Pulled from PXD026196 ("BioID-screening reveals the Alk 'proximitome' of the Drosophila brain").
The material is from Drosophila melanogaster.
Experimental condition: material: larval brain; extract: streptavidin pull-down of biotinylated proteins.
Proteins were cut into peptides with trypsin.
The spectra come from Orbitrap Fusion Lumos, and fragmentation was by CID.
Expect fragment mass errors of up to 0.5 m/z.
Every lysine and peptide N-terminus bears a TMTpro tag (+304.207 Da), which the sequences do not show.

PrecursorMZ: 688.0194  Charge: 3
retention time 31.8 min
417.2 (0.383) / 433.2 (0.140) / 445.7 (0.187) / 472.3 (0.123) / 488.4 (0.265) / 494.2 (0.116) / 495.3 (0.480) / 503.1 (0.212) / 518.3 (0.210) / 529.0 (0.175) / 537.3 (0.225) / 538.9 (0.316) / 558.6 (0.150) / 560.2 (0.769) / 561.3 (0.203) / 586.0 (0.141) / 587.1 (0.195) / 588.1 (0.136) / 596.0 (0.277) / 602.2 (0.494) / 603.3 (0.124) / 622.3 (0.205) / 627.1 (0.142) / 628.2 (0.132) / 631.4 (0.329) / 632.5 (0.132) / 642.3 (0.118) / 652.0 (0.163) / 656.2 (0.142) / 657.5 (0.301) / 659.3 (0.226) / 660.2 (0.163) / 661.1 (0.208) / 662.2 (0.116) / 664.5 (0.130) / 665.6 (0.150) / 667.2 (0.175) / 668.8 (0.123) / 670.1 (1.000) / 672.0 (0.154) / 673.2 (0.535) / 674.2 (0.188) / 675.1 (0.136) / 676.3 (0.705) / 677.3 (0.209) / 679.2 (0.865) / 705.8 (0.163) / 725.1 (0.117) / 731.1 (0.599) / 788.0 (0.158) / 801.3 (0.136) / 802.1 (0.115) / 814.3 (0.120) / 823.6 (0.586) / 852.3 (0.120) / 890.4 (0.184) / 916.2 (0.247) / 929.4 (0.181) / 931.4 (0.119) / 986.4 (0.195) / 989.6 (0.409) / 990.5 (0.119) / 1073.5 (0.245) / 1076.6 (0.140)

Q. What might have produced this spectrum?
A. GGVSGGGGGVSGGAQANAGQGR, probability 99%

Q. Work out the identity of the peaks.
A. 417.2 = y4 | 488.4 = y5 | 518.3 = b3 | 537.3 = y12^2+ | 538.9 = b11^2+ | 596.0 = b13^2+ | 602.2 = y6 | 603.3 = y6 13C | 631.4 = b14^2+ | 673.2 = y7 | 674.2 = y7 13C | 731.1 = b16^2+ | 788.0 = b17^2+ | 801.3 = y8 | 823.6 = b18^2+ | 890.4 = b9 | 916.2 = b20^2+ | 929.4 = y10 | 989.6 = b10 | 990.5 = b10 13C | 1073.5 = y12 | 1076.6 = b11

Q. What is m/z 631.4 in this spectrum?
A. Ion: b14^2+. m/z: 631.4. Corresponds to the first 14 residues (GGVSGGGGGVSGGA), charge 2+.

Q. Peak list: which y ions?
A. y4, y5, y6, y7, y8, y10 and y12.

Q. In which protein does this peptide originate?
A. LP18708p (nocte, Q9W2U7), residues 857 to 878.

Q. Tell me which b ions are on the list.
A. b3, b9, b10, b11, b13, b14, b16, b17, b18 and b20.